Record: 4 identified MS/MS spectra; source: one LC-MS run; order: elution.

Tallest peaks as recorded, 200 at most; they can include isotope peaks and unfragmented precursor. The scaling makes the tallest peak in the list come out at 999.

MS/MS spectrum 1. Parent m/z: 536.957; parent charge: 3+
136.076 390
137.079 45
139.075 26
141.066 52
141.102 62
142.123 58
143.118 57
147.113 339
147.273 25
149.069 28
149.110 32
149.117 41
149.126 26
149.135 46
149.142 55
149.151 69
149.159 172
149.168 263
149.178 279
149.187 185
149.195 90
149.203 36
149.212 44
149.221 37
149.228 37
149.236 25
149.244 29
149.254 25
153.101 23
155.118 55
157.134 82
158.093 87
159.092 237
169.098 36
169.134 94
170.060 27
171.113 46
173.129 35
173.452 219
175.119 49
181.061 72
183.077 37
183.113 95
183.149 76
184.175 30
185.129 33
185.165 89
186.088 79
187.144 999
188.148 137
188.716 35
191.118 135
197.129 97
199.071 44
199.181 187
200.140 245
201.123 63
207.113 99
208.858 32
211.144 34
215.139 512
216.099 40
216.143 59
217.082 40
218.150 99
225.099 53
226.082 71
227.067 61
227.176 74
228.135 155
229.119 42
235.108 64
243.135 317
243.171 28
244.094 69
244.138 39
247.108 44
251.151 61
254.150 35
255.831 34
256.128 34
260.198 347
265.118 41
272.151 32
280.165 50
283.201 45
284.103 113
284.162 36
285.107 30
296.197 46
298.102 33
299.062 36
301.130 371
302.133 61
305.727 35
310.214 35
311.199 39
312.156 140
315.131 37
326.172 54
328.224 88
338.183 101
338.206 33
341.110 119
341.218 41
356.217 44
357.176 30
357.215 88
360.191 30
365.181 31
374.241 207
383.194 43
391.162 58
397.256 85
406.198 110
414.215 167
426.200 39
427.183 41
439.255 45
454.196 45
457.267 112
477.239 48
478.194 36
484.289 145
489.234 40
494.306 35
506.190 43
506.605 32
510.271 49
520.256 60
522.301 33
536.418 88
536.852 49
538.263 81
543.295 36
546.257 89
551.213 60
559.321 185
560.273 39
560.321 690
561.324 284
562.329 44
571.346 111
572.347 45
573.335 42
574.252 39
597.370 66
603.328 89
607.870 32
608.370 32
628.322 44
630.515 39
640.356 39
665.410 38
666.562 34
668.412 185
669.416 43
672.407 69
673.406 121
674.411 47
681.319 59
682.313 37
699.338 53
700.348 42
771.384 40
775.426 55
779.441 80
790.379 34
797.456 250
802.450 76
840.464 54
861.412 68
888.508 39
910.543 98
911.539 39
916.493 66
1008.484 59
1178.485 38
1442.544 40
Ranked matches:
#1 ENDLNLLEALSHIK (very high)
Explained intensity: 16%
Protein: DNA 3'-5' helicase (EII28_06005, A0A3P1VUD2)
Peak identities: 260.198 y2; 147.113 y1; 797.456 y7; 668.412 y6; 484.289 y4; 341.110 b3-H2O; 338.183 int. LSH; 910.543 y8; 397.256 y3; 779.441 y7-H2O; 226.082 b2-H2O; 244.094 b2; 597.370 y5; 227.067 b2-NH3; 681.319 b6-H2O; 699.338 b6; 454.196 b4-H2O; 356.217 int. LLE; 669.416 y6 isotope; 341.218 int. LNL; 216.099 a2; 911.539 y8 isotope; 682.313 b6-NH3; 338.206 int. LLE-H2O; 243.171 y2-NH3

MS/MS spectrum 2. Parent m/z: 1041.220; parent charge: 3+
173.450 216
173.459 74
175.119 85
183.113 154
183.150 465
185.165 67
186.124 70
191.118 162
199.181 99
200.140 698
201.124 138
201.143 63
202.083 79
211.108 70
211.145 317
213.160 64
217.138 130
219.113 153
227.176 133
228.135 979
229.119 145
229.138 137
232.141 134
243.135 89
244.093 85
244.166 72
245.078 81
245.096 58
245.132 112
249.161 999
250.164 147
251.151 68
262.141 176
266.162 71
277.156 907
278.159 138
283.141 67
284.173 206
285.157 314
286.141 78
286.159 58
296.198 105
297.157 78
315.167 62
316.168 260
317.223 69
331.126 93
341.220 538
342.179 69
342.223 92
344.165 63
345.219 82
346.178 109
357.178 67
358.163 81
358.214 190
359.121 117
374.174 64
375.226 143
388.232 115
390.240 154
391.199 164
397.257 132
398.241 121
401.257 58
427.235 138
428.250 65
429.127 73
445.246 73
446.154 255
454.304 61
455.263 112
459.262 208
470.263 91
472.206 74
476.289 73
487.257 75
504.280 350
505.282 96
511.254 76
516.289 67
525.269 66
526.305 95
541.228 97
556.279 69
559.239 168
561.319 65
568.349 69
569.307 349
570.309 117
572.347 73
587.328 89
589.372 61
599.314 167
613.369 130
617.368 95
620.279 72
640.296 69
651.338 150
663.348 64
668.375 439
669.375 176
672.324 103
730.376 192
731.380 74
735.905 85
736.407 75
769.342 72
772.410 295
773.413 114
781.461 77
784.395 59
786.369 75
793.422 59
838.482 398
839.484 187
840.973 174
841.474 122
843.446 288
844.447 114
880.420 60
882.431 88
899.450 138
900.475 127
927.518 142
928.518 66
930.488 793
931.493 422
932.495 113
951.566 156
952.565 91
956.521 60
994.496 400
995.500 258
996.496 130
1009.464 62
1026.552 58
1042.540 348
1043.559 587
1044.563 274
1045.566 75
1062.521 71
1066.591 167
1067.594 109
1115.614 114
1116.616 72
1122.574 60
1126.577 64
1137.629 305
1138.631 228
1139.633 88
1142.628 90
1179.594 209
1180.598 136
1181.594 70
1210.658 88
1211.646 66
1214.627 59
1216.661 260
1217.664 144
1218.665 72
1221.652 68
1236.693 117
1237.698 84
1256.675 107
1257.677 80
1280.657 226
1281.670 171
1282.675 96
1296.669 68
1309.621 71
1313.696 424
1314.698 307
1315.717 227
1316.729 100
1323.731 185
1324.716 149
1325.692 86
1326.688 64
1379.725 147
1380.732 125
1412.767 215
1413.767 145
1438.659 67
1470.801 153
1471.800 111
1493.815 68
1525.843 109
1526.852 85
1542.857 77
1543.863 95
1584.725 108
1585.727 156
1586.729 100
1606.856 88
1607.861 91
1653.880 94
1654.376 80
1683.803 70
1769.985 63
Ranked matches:
#1 YLLNISNEDILNLNLVTGKPM[Oxidation]VFEIDK (high)
Explained intensity: 27%
Protein: 2,3-bisphosphoglycerate-dependent phosphoglycerate mutase (gpmA, Q8RFG9)
Peak identities: 249.161 a2; 277.156 b2; 341.220 int. LLN; 994.496 y8; 504.280 b4; 1216.661 y11-CH4SO; 995.500 y8 isotope; 446.154 int. SNED; 1280.657 y11; 262.141 y2; 1281.670 y11 isotope; 390.240 b3; 1470.801 y26-H2O^2; 651.338 y5; 250.164 a2 isotope; 1379.725 y12; 1217.664 y11-CH4SO isotope; 375.226 y3; 278.159 b2 isotope; 996.496 y8 2nd isotope; 1380.732 y12 isotope; 359.121 int. NED; 1115.614 y10-CH4SO; 455.263 int. LNLN; 1282.675 y11 2nd isotope; 505.282 b4 isotope; 1543.863 y14-CH4SO isotope; 617.368 b5; 331.126 int. SNE; 342.223 int. LLN isotope; 1607.861 y14 isotope; 1606.856 y14; 358.163 int. EDI; 297.157 int. NIS-H2O; 1542.857 y14-CH4SO; 487.257 b4-NH3; 472.206 int. NEDI; 476.289 a4; 1116.616 y10-CH4SO isotope; 1218.665 y11-CH4SO 2nd isotope; 620.279 int. PM[Oxidation]VFE; 1062.521 b9; 342.179 int. NLN; 428.250 int. LNIS; 344.165 int. PM[Oxidation]V; 1769.985 y16-CH4SO; 315.167 int. NIS; 454.304 int. LLNI; 589.372 a5; 880.420 y7-NH3

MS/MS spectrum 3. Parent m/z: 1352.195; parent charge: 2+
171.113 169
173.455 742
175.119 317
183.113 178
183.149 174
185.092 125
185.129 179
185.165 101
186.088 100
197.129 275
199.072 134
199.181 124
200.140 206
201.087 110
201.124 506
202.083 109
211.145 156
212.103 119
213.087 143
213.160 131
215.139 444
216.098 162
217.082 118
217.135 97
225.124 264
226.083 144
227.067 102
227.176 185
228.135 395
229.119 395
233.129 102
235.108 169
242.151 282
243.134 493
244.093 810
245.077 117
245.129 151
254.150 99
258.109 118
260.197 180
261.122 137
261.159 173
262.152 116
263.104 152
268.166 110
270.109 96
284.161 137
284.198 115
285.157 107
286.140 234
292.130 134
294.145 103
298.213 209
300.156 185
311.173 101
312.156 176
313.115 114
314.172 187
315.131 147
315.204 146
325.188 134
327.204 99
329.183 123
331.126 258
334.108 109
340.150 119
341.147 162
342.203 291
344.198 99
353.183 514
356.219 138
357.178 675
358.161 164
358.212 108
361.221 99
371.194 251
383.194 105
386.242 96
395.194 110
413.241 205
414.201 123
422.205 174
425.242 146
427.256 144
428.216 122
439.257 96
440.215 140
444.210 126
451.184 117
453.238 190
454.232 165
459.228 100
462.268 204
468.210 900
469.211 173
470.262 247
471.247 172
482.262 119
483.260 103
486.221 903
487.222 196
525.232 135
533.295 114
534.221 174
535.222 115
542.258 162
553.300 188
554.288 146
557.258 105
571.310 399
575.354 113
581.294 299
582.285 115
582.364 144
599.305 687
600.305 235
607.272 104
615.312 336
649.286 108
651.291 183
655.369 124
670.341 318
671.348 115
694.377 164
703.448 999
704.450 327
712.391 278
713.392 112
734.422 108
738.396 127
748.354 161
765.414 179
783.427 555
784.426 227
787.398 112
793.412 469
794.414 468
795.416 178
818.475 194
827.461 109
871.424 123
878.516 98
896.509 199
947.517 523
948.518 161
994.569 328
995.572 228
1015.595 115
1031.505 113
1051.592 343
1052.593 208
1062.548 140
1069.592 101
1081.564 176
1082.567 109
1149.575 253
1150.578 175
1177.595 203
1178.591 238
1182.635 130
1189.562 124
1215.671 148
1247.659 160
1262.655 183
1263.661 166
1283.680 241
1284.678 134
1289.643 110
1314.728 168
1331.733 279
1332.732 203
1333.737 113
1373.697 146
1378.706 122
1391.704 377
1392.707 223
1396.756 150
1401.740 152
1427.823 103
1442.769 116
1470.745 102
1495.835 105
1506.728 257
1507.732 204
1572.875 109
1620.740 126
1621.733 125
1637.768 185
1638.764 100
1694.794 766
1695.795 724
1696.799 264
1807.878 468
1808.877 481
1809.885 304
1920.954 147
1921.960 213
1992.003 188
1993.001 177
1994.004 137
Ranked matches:
#1 ELQDIIAILGMDELSDEDKLTVSR (very high)
Explained intensity: 53%
Protein: ATP synthase subunit beta (atpD, Q8RGE2)
Peak identities: 703.448 y6; 486.221 b4; 468.210 b4-H2O; 244.093 int. QD; 1694.794 y15; 1695.795 y15 isotope; 599.305 b5; 357.178 int. LQD; 783.427 b7; 947.517 y8; 353.183 b3-H2O; 201.124 int. LS; 243.134 b2; 1808.877 y16 isotope; 1807.878 y16; 215.139 a2; 571.310 a5; 229.119 int. DI; 1391.704 y12; 704.450 y6 isotope; 175.119 y1; 1809.885 y16 2nd isotope; 581.294 b5-H2O; 342.203 int. DII; 242.151 int. LQ; 712.391 b6; 1696.799 y15 2nd isotope; 225.124 b2-H2O; 1506.728 y13; 1149.575 y10; 371.194 b3; 470.262 int. LQDI; 600.305 b5 isotope; 784.426 b7 isotope; 1392.707 y12 isotope; 1921.960 y17 isotope; 298.213 int. IIA; 413.241 int. DIIA; 1507.732 y13 isotope; 462.268 y4; 896.509 b8; 487.222 b4 isotope; 818.475 y7; 1992.003 y18; 227.176 int. II; 1637.768 y14; 1262.655 y11; 185.129 int. IA; 765.414 b7-H2O; 183.113 int. LS-H2O; 1993.001 y18 isotope; 1150.578 y10 isotope; 469.211 b4-H2O isotope; 171.113 int. LG; 1263.661 y11 isotope; 358.161 int. DEL; 694.377 b6-H2O; 216.098 int. QD-CO; 948.518 y8 isotope; 1920.954 y17; 1373.697 y12-H2O; 1062.548 y9; 1994.004 y18 2nd isotope; 1620.740 y14-NH3; 1621.733 y14-NH3 isotope; 199.181 int. II-CO; 340.150 int. DEL-H2O; 217.082 int. DE-CO; 245.077 int. DE; 262.152 y2; 284.198 int. ILG; 575.354 y5; 713.392 b6 isotope; 227.067 int. DE-H2O; 1638.764 y14 isotope; 344.198 y3-NH3; 361.221 y3

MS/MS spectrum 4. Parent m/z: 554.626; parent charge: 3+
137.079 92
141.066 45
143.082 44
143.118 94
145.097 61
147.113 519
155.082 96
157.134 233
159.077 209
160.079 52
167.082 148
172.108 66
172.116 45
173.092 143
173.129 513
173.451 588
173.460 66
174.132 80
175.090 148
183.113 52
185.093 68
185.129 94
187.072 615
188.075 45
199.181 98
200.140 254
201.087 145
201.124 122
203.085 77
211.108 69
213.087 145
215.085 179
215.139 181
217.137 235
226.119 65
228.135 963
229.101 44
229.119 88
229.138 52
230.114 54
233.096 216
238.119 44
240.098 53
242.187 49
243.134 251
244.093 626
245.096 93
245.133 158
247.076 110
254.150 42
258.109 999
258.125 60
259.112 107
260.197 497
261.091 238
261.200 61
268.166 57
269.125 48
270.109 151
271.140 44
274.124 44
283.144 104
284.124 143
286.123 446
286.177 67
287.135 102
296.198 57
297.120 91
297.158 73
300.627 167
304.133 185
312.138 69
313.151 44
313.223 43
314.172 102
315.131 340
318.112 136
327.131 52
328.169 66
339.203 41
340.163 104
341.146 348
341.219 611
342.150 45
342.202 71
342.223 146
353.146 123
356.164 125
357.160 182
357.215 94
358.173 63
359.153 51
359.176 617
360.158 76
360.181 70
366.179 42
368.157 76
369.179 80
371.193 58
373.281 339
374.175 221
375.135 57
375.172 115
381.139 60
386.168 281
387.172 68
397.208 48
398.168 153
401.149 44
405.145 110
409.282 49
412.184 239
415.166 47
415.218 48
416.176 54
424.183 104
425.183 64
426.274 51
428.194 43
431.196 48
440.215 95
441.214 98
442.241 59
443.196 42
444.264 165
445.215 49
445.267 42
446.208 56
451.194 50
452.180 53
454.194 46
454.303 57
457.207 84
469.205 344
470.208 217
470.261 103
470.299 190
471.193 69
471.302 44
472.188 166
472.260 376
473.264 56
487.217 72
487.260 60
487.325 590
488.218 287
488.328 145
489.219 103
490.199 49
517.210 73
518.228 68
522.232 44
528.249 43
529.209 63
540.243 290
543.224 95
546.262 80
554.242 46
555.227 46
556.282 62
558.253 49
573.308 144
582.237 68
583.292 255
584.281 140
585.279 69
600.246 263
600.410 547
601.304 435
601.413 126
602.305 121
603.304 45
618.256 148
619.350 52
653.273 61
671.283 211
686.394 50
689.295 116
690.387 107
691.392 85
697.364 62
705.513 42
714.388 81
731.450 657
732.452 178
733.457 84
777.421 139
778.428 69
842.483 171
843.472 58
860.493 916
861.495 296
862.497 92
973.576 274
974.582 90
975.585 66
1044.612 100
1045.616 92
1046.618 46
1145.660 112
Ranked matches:
#1 GADAAMTAIEMINLIK (very high)
Explained intensity: 46%
Protein: 6,7-dimethyl-8-ribityllumazine synthase (ribH, Q8RIR4)
Peak identities: 258.109 int. ADA; 860.493 y7; 731.450 y6; 244.093 b3; 359.176 int. MIN; 341.219 int. INL; 487.325 y4; 600.410 y5; 147.113 y1; 260.197 y2; 286.123 int. AMT-H2O; 472.260 int. MINL; 315.131 b4; 373.281 y3; 861.495 y7 isotope; 488.218 int. EMIN; 386.168 b5; 973.576 y8; 600.246 b7-H2O; 374.175 int. IEM; 671.283 b8-H2O; 470.299 y4-NH3; 304.133 int. AMT; 732.452 y6 isotope; 842.483 y7-H2O; 618.256 b7; 342.223 int. INL isotope; 488.328 y4 isotope; 601.413 y5 isotope; 356.164 int. IEM-H2O; 689.295 b8; 375.172 int. AAMT; 1145.660 y10; 259.112 int. ADA isotope; 489.219 int. EMIN isotope; 314.172 int. AIE; 287.135 a4; 1044.612 y9; 245.096 b3 isotope; 862.497 y7 2nd isotope; 1045.616 y9 isotope; 297.120 b4-H2O; 974.582 y8 isotope; 733.457 y6 2nd isotope; 368.157 b5-H2O; 517.210 b6; 360.181 int. MIN isotope; 387.172 b5 isotope; 286.177 int. TAI; 975.585 y8 2nd isotope; 358.173 a5; 261.200 y2 isotope; 487.260 int. IEMI; 843.472 y7-NH3; 268.166 int. TAI-H2O; 454.303 int. INLI; 473.264 int. MINL isotope; 445.215 int. AIEM; 242.187 y2-H2O; 415.218 int. TAIE; 1046.618 y9 2nd isotope; 274.124 int. AAM; 471.302 y4-NH3 isotope

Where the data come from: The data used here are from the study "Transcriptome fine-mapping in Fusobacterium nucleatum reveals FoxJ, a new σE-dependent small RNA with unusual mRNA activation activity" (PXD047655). Source species: Fusobacterium nucleatum subsp. nucleatum ATCC 23726. The sample: strain: ATCC 23726; material: cells; genome: NZ_CP028109.1. Digestion enzyme: trypsin. Tandem mass spectra were obtained on Orbitrap Fusion by means of HCD fragmentation.